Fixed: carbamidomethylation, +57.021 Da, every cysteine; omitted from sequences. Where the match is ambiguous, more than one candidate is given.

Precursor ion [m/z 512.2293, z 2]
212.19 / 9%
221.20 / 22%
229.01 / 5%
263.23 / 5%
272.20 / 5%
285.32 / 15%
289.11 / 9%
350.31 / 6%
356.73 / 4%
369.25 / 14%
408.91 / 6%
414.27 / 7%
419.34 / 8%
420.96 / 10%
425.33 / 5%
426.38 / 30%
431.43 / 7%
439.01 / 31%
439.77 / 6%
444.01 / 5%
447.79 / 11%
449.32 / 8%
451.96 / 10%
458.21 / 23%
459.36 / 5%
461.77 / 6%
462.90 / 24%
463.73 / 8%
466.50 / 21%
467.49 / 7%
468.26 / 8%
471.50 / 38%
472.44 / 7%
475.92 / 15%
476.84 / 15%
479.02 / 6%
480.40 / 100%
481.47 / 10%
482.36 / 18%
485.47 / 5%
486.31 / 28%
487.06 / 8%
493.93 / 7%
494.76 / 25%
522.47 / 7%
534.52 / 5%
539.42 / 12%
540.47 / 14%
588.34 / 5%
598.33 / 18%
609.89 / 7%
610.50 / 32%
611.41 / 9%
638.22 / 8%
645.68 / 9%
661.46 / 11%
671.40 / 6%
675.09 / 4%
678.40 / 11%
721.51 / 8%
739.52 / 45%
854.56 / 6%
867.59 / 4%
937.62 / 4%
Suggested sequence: M[Oxidation]HEALHNR
Est. probability: 0.99
PTMs: oxidation on M1 | Molecular formula: C41H66N16O13S | Precursor mass error: -26.9 ppm | Matched intensity: 26% | Species: Homo sapiens | Precursor neutral mass: 1022.444 Da | Termini: one end was not made by the enzyme | Order not fixed by the main ion series: H6-R8
Assigned peaks:
  272.20 y2-NH3
  285.32 b2
  414.27 b3
  426.38 y3
  439.01 y7^2+
  522.47 y4-NH3
  539.42 y4
  598.33 b5
  610.50 y5
  611.41 y5 M+1
  721.51 y6-H2O
  739.52 y6

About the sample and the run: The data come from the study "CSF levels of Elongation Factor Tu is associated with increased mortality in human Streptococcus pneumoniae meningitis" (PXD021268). The sample was obtained from Homo sapiens. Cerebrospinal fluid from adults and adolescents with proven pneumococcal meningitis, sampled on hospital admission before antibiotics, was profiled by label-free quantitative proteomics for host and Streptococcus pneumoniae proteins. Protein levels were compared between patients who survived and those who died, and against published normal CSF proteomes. Recorded for this sample: material: cerebrospinal fluid; clinical group: pneumococcal meningitis; time: hospital admission, before antibiotics. Proteins were cut into peptides with trypsin. The instrument was LTQ Orbitrap, and the fragmentation method was CID. Fragment masses are of low resolution, good to about 0.5 m/z.